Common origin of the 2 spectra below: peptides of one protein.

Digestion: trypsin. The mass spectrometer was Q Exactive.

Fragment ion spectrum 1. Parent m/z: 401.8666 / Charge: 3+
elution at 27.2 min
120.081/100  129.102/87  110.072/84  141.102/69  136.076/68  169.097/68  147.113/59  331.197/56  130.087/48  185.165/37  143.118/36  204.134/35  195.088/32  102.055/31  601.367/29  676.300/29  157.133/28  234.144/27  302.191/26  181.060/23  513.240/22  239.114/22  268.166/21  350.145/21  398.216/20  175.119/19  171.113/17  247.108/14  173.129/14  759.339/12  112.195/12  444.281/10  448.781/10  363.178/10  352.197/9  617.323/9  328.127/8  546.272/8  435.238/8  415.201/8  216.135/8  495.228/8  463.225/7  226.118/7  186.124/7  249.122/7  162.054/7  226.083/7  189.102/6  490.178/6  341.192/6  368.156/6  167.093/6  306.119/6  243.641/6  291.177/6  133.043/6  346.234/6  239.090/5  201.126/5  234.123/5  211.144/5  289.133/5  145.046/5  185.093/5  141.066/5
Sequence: IPAVM(ox)YDGHGK [99%]
Explained peaks:
110.072 → immonium H
129.102 → y_1-H2O+
130.087 → y_1-NH3+
136.076 → immonium Y
147.113 → y_1+
186.124 → y_2-H2O+
204.134 → y_2+
211.144 → b_2+
268.166 → int PAV
341.192 → y_3+
398.216 → y_4+
415.201 → int PAVM(ox)
495.228 → y_5-H2O+
513.240 → y_5+
676.300 → y_6+
759.339 → y_7-CH4SO+

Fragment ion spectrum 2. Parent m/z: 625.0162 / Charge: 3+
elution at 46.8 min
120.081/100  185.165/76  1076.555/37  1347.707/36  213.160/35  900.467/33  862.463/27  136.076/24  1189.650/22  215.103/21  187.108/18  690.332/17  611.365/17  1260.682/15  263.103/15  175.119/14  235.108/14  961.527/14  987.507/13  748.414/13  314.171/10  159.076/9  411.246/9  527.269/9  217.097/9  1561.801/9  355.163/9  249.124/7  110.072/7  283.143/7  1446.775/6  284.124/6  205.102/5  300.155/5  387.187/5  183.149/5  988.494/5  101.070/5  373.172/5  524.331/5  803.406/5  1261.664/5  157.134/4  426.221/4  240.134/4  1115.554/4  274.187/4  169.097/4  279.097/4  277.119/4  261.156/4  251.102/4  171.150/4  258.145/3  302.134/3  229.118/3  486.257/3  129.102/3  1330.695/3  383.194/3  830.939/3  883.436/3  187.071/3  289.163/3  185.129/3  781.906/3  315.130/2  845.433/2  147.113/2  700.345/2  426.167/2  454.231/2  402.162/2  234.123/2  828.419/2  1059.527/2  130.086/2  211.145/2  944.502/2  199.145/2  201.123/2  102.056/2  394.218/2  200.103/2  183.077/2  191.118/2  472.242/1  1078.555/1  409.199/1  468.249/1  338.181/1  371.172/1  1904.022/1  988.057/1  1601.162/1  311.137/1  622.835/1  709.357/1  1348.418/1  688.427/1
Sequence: IVVDVSALDVNHSLHVR [99%]
Explained peaks:
110.072 → immonium H
157.134 → int AL-CO
159.076 → int SA
169.097 → int VS-H2O
171.150 → int VV-CO
175.119 → y_1+
185.129 → int AL
185.165 → a_2+
187.108 → int VS
199.145 → int VV
201.123 → int SL
213.160 → b_2+
215.103 → int VD
229.118 → int LD
240.134 → int VSA-H2O
258.145 → int VSA
274.187 → y_2+
284.124 → int DVS-H2O
300.155 → int ALD
302.134 → int DVS
314.171 → int VVD
338.181 → int HSL
373.172 → int DVSA
387.187 → int SALD
394.218 → y_3-NH3+
411.246 → y_3+
524.331 → y_4+
611.365 → y_5+
622.835 → b_12-H2O++
748.414 → y_6+
830.939 → y_15++
845.433 → y_7-NH3+
862.463 → y_7+
944.502 → y_8-NH3+
961.527 → y_8+
1059.527 → y_9-NH3+
1076.555 → y_9+
1189.650 → y_10+
1260.682 → y_11+
1330.695 → y_12-NH3+
1347.707 → y_12+
1446.775 → y_13+
1561.801 → y_14+
Further peaks fit a co-eluting peptide: FDFYDAQSPIYTHNR (3+), giving b_2+ 263.103, y_2+ 289.163, y_3+ 426.221, y_4+ 527.269, y_5+ 690.332, y_7+ 900.467, y_9+ 1115.554

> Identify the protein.
Large ribosomal subunit protein bL25 (rplY, S6A8L3, Treponema pedis).

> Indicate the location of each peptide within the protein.
IPAVMYDGHGK (24-34), IVVDVSALDVNHSLHVR (138-154).

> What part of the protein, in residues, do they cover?
28 of 198 residues; coverage 14%.